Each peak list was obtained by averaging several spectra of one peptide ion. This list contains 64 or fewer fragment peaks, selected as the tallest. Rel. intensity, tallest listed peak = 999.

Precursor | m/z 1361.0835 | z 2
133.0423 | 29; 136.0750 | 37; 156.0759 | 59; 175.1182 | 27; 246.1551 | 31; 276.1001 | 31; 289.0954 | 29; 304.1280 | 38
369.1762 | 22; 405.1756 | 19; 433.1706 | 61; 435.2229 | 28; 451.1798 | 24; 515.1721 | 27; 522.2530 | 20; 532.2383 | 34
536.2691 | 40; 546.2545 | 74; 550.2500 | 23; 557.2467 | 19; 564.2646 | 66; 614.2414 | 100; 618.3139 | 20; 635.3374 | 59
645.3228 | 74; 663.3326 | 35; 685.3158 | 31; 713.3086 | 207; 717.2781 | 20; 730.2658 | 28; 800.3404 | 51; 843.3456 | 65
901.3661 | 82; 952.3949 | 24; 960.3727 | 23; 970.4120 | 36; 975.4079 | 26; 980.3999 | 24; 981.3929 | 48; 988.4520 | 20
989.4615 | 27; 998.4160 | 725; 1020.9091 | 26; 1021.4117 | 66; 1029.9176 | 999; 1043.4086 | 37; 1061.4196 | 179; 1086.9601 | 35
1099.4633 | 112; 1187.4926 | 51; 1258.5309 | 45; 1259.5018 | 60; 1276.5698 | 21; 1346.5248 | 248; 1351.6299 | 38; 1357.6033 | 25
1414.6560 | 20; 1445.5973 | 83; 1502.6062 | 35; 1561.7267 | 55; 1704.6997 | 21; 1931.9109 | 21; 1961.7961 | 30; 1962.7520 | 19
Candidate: VEGTYLPPC[Carbamidomethyl]C[Carbamidomethyl]VVSC[Carbamidomethyl]TPPSC[Carbamidomethyl]C[Carbamidomethyl]QLH (secure)
Theoretical neutral mass: 2720.1525 Da; Explained intensity: 73%; Bond coverage: 13 of 22; Species: Homo sapiens; Order not shown by the fragments: V1-Y5, P8-C9, C10-V11, P17-S18, C20-L22
Fragment annotation:
133.0423 | 29 <C(cam) immonium>; 136.0750 | 37 <Y immonium>; 156.0759 | 59 <y(1)>; 175.1182 | 27 <?>; 246.1551 | 31 <?>; 276.1001 | 31 <?>; 289.0954 | 29 <internal-C[Carbamidomethyl]Q>; 304.1280 | 38 <?>
369.1762 | 22 <b(4)-H2O>; 405.1756 | 19 <?>; 433.1706 | 61 <?>; 435.2229 | 28 <internal-GTYL>; 451.1798 | 24 <internal-EGTY>; 515.1721 | 27 <internal-PPC[Carbamidomethyl]C[Carbamidomethyl]>; 522.2530 | 20 <a(5)>; 532.2383 | 34 <b(5)-H2O>
536.2691 | 40 <?>; 546.2545 | 74 <?>; 550.2500 | 23 <b(5)>; 557.2467 | 19 <y(4)>; 564.2646 | 66 <?>; 614.2414 | 100 <internal-PPC[Carbamidomethyl]C[Carbamidomethyl]V>; 618.3139 | 20 <?>; 635.3374 | 59 <a(6)>
645.3228 | 74 <b(6)-H2O>; 663.3326 | 35 <b(6)>; 685.3158 | 31 <?>; 713.3086 | 207 <internal-PPC[Carbamidomethyl]C[Carbamidomethyl]VV>; 717.2781 | 20 <y(5)>; 730.2658 | 28 <internal-PPSC[Carbamidomethyl]C[Carbamidomethyl]Q>; 800.3404 | 51 <?>; 843.3456 | 65 <?>
901.3661 | 82 <y(7)>; 952.3949 | 24 <?>; 960.3727 | 23 <?>; 970.4120 | 36 <?>; 975.4079 | 26 <?>; 980.3999 | 24 <y(8)-H2O>; 981.3929 | 48 <y(16)(2+)>; 988.4520 | 20 <?>
989.4615 | 27 <?>; 998.4160 | 725 <y(8)>; 1020.9091 | 26 <y(17)-H2O(2+)>; 1021.4117 | 66 <y(17)-NH3(2+)>; 1029.9176 | 999 <y(17)(2+)>; 1043.4086 | 37 <?>; 1061.4196 | 179 <?>; 1086.9601 | 35 <?>
1099.4633 | 112 <y(9)>; 1187.4926 | 51 <?>; 1258.5309 | 45 <?>; 1259.5018 | 60 <y(10)>; 1276.5698 | 21 <b(11)>; 1346.5248 | 248 <y(11)>; 1351.6299 | 38 <?>; 1357.6033 | 25 <?>
1414.6560 | 20 <?>; 1445.5973 | 83 <y(12)>; 1502.6062 | 35 <?>; 1561.7267 | 55 <?>; 1704.6997 | 21 <y(14)>; 1931.9109 | 21 <?>; 1961.7961 | 30 <y(16)>; 1962.7520 | 19 <?>

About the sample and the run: The origin of the sample is Homo sapiens. Fragmentation | HCD.